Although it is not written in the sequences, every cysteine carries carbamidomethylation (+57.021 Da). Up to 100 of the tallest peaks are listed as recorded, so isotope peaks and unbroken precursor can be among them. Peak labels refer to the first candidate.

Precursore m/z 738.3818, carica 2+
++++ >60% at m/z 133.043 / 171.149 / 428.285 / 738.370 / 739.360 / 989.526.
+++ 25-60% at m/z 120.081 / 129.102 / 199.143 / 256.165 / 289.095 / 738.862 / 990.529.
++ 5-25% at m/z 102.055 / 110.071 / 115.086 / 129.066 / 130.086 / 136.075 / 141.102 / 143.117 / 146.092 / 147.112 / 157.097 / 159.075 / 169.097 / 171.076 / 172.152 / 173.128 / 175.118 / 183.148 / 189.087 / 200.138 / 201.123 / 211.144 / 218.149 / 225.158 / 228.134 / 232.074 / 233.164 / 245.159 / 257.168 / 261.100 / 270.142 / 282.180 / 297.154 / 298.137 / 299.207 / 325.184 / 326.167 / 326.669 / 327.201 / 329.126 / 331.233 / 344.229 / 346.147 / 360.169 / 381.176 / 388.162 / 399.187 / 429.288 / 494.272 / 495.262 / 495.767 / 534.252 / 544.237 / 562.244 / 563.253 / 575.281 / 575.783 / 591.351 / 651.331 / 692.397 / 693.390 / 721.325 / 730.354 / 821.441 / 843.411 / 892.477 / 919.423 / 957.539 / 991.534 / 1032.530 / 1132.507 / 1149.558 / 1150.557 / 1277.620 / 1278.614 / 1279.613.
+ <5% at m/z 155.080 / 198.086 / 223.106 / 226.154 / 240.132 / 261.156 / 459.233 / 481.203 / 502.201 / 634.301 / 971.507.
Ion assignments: 147.112 = y1 +K, 218.149 = y2 +A, 331.233 = y3 +L, 428.285 = y4 +P, 591.351 = y5 +Y, 692.397 = y6 +T, 821.441 = y7 +E, 892.477 = y8 +A, 989.526 = y9 +P, 495.262 = y9^2, 1149.558 = y10 +C, 575.281 = y10^2, 1277.620 = y12 +GA, 199.143 = b2 +VV, 256.165 = b3 +G, 327.201 = b4 +A, 129.102 = y1-18, 130.086 = y1-17, 200.138 = y2-18, 201.123 = y2-17, 171.149 = a2, 299.207 = a4, 129.066 = int(GA), 141.102 = int(PA-28), 157.097 = int(VG), 169.097 = int(PA), 183.148 = int(PL-28), 211.144 = int(PL), 228.134 = int(VGA), 232.074 = int(AC), 282.180 = int(PLA), 289.095 = int(GAC), 298.137 = int(PAE), 329.126 = int(ACP), 388.162 = int(VGAC), 399.187 = int(PAET), 102.055 = imm. E, 133.043 = imm. C(cam), 136.075 = imm. Y, 172.152 = a2 isotope, 257.168 = b3 isotope, 429.288 = y4 isotope, 495.767 = y9^2 isotope, 575.783 = y10^2 isotope, 990.529 = y9 isotope, 991.534 = y9 2nd isotope, 1150.557 = y10 isotope, 1278.614 = y12 isotope, 1279.613 = y12 2nd isotope
Call: VVGACPAETYPLAK
P(correct): 0.99
Formula: C66H106N16O20S | Theoretical neutral mass: 1474.7490 Da | Intensity explained: 63% | Cleavages seen: 12 of 13 | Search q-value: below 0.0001 | Source protein: asparagine--tRNA ligase (PTTT1_LOCUS23191, A0A8J9T5V9) | Residues the ladder does not order: none

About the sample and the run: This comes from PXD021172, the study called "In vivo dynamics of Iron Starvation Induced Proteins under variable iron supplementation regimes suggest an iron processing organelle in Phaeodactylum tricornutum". The sample is from Phaeodactylum tricornutum. The proteins underwent trypsin digestion. Instrument used: Q Exactive Plus.